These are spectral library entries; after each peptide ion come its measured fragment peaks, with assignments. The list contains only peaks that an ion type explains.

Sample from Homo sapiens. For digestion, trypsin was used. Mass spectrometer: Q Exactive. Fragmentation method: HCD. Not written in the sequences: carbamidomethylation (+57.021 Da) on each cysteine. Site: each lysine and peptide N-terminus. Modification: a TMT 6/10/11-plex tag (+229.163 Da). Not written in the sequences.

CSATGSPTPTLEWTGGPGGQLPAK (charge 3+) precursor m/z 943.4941
544.37 [100] [y3]
793.37 [36] [b6]
991.47 [30] [b8]
376.28 [24] [y1]
657.45 [21] [y4]
340.16 [14] [PGGQ internal]
230.17 [13] [tag ion]
996.60 [12] [y8]
1110.65 [12] [y10]
159.09 [11] [imm W]
706.34 [11] [b5]
649.32 [10] [b4]
765.38 [10] [a6]
1431.70 [10] [b12]
548.27 [9] [b3]
181.10 [8] [PT-H2O internal]
441.23 [8] [PTLE internal]
775.36 [8] [b6-H2O]
963.48 [7] [a8]
447.31 [6] [y2]
199.11 [6] [PT internal]
1211.69 [6] [y11]
1189.57 [6] [b10]
842.53 [6] [y6]
171.11 [6] [PT-CO internal]
390.20 [5] [b1]
1053.63 [5] [y9]
477.23 [5] [b2]
973.46 [5] [b8-H2O]
212.10 [4] [GGP internal]
785.51 [4] [y5]
1302.66 [4] [b11]
453.25 [3] [PGGQL internal]
155.08 [3] [GP internal]
Confidence: 0.99

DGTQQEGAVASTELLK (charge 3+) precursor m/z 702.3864
376.28 [100] [y1]
230.17 [71] [tag ion]
489.36 [68] [y2]
1016.48 [62] [b8]
631.32 [46] [b4]
602.44 [44] [y3]
945.44 [30] [b7]
759.38 [22] [b5]
919.56 [20] [y6]
503.27 [18] [b3]
888.43 [17] [b6]
1115.55 [15] [b9]
990.61 [15] [y7]
731.49 [12] [y4]
988.49 [12] [a8]
315.13 [12] [QEG internal]
832.53 [9] [y5]
485.25 [9] [b3-H2O]
258.11 [8] [QE internal]
240.10 [8] [QE-H2O internal]
603.33 [7] [a4]
Confidence: 0.99

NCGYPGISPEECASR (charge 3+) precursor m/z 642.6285
696.33 [100] [a4]
724.33 [96] [b4]
561.26 [89] [b3]
848.36 [85] [y7]
878.40 [66] [b6]
935.39 [52] [y8]
230.17 [51] [tag ion]
136.08 [43] [imm Y]
175.12 [41] [y1]
622.26 [37] [y5]
751.30 [32] [y6]
155.08 [32] [PG internal]
493.22 [24] [y4]
504.24 [22] [b2]
424.68 [21] [y7(2+)]
344.21 [16] [b1]
1105.49 [15] [y10]
1202.55 [14] [y11]
476.25 [12] [a2]
227.10 [11] [PE internal]
355.20 [10] [PGIS internal]
356.14 [10] [PEE internal]
199.11 [9] [PE-CO internal]
185.09 [9] [SP internal]
Confidence: 0.99

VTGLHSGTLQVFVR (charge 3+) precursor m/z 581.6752
600.39 [100] [b4]
487.31 [87] [b3]
230.17 [75] [tag ion]
1006.57 [58] [y9]
572.40 [56] [a4]
120.08 [53] [imm F]
175.12 [41] [y1]
919.54 [36] [y8]
648.38 [19] [y5]
482.77 [18] [b8-H2O(2+)]
369.23 [18] [b5(2+)]
430.29 [15] [b2]
329.24 [15] [b1]
520.33 [14] [y4]
761.46 [13] [y6]
421.25 [11] [y3]
432.25 [10] [b7-H2O(2+)]
612.35 [8] [b10(2+)]
Confidence: 0.99

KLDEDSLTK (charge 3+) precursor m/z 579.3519
530.31 [100] [b5(2+)]
408.27 [99] [b3(2+)]
230.17 [95] [tag ion]
677.44 [50] [y4]
477.32 [47] [y2]
376.28 [46] [y1]
573.82 [34] [b6(2+)]
921.51 [21] [y6]
294.22 [19] [b1(2+)]
1059.61 [19] [b5]
590.41 [14] [y3]
815.54 [13] [b3]
472.79 [12] [b4(2+)]
630.37 [12] [b7(2+)]
564.82 [12] [b6-H2O(2+)]
1149.61 [11] [y8]
587.43 [9] [b1]
Confidence: 0.99